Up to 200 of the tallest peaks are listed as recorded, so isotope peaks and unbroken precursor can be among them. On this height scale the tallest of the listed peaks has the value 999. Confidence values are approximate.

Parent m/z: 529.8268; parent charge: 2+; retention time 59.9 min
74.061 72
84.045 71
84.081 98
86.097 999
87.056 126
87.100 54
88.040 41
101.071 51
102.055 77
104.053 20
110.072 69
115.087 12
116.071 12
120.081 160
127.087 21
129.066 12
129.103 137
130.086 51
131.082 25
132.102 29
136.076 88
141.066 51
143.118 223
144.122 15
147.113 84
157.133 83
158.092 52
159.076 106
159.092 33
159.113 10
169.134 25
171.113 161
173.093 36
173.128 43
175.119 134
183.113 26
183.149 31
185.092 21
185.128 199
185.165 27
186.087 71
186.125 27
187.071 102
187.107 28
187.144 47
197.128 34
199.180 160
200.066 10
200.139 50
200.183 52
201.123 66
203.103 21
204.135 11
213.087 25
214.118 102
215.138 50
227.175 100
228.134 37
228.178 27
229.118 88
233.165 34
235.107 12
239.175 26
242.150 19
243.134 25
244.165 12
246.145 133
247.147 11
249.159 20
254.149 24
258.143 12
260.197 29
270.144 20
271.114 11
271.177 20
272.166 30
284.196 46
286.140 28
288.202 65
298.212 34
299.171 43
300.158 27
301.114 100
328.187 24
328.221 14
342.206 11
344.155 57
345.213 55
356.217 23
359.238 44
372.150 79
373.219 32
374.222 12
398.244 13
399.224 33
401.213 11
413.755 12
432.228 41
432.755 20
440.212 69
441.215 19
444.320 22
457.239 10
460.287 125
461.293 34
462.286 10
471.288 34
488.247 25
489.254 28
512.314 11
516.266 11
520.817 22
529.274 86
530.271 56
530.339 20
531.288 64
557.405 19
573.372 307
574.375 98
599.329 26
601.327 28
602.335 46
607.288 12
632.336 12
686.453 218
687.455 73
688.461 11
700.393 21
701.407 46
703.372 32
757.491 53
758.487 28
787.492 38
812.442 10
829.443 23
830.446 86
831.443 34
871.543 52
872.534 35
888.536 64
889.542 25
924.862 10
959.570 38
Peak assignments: imm L/I (86.097) | a2 (143.118) | y6 (686.453) | b2 (171.113) | y1-H2O (129.103) | imm K-NH3 (84.081) | y1 (147.113) | imm E (102.055) | y6 isotope (687.455) | imm T (74.061) | imm E-H2O (84.045) | y8 (888.536) | imm L/I isotope (87.100) | y1-NH3 (130.086) | y9 (959.570) | y7 (787.492) | y9-H2O++ (471.288) | IAL internal (298.212) | y2 (260.197) | y8 isotope (889.542) | b3-H2O (254.149) | parent-H2O++ (520.817) | y4 (444.320) | y5 (557.405) | a2 isotope (144.122) | a3 (244.165) | y6 2nd isotope (688.461)
Match: VATTEIALLK
Assignment confidence: 0.99
Modified residues: none | Precursor error: +0.7 ppm | Explained intensity: 34% | Bonds covered: 8 of 9 | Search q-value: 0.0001 | Source protein: Ankyrin repeat protein 1 (GL50803_0023235, A8BBX9) | Residues: 346-355 | Organism: Giardia intestinalis | Observed mass: 1057.639 Da | Order taken from the database: A7-L8
Probably co-isolated: GENAILTAIR (2+, m/z 529.30): y1 (175.119) | b2 (187.071) | y2 (288.202) | b3 (301.114) | y3 (359.238) | b4 (372.150) | y4 (460.287) | y5 (573.372) | y7 (757.491)

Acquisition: This one is from Giardia lamblia ATCC 50803. Experimental condition: material: trophozoite cells; medium: TYI-S-33; strain: WB-C6; genotype: parental, metronidazole sensitive. Proteolysis was carried out with trypsin. For these measurements the instrument was Q Exactive Plus and fragmentation was done by HCD.